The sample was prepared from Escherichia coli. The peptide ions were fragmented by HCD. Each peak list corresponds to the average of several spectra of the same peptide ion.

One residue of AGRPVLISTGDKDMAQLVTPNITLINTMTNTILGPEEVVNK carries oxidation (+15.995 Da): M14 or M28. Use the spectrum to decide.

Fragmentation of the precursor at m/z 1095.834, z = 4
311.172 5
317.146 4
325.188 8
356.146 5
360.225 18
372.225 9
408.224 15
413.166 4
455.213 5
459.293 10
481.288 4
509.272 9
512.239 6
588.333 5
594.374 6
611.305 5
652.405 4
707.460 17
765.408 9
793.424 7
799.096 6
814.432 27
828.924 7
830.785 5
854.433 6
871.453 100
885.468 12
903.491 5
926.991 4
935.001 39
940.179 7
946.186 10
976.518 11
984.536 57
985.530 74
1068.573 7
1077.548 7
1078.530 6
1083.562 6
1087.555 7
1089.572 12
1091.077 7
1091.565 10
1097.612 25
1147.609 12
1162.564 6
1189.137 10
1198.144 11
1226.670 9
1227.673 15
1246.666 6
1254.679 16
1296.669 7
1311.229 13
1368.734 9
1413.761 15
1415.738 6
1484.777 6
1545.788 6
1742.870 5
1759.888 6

The modification resides on M14; written in full, AGRPVLISTGDKDM(+15.99)AQLVTPNITLINTMTNTILGPEEVVNK. The fragment evidence, b18++ at 935.001, b19++ at 985.530 and b24++ at 1254.679, agrees with M14 but not with M28.

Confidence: high, 99%
Annotated peaks:
360.225	y3
459.293	y4
588.333	y5
814.432	y7
871.453	y8
984.536	y9
1097.612	y10
1413.761	y13
1759.888	y16
481.288	b5
594.374	b6
707.460	b7
828.924	b16++
885.468	b17++
935.001	b18++
985.530	b19++
1091.077	b21++
1147.609	b22++
765.408	b22+++
1198.144	b23++
799.096	b23+++
1254.679	b24++
1311.229	b25++
946.186	b27+++
854.433	y8-NH3
1742.870	y16-NH3
976.518	b19-H2O++
1189.137	b23-H2O++
1091.565	precursor-NH3++++
317.146	internal TNT
325.188	internal PNI
356.146	internal PEE
413.166	internal GPEE
455.213	internal PEEV
652.405	internal PNITLI